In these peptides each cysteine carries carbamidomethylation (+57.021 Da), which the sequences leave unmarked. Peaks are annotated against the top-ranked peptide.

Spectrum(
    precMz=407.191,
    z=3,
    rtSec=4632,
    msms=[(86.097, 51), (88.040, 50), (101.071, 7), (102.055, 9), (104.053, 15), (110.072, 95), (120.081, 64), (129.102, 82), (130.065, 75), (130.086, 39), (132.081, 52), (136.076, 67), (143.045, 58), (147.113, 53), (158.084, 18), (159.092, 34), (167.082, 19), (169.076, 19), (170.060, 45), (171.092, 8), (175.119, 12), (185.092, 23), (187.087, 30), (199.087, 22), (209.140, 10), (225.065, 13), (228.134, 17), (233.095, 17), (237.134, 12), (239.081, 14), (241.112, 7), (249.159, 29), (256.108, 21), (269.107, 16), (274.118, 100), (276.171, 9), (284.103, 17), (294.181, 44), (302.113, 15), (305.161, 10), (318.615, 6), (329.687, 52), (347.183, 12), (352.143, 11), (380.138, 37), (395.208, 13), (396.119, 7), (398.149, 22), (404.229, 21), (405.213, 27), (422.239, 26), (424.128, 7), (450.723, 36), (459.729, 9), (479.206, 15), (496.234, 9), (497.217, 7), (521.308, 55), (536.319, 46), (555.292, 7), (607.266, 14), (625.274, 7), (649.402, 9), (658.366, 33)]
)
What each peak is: 88.040 a1; 101.071 imm(Q); 102.055 imm(E); 104.053 imm(M); 110.072 imm(H); 120.081 imm(F); 129.102 y1-H2O; 130.086 y1-NH3; 147.113 y1; 159.092 imm(W); 209.140 internal-HV-CO; 228.134 internal-VQ; 237.134 internal-HV; 241.112 internal-MH-CO; 269.107 internal-MH; 274.118 a2; 276.171 y2-H2O; 284.103 b2-H2O; 294.181 y2; 302.113 b2; 329.687 y5++; 380.138 internal-EMH-H2O; 395.208 y6++; 398.149 internal-EMH; 404.229 y3-H2O; 405.213 y3-NH3; 422.239 y3; 450.723 y7-H2O++; 459.729 y7++; 496.234 internal-MHVQ; 497.217 internal-EMHV; 521.308 y4; 658.366 y5
Possible sequences:
#1 DWEMHVQFK (confidence 0.99)
Mods: none
Theoretical neutral mass: 1218.5492 Da
Organism: Dicentrarchus labrax
Measured neutral mass: 1218.551 Da

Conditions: Species sampled: Dicentrarchus labrax. Conditions of this sample: material: liver; time: 85 days of feeding. Proteins were subjected to digestion with trypsin. Recorded on Q Exactive.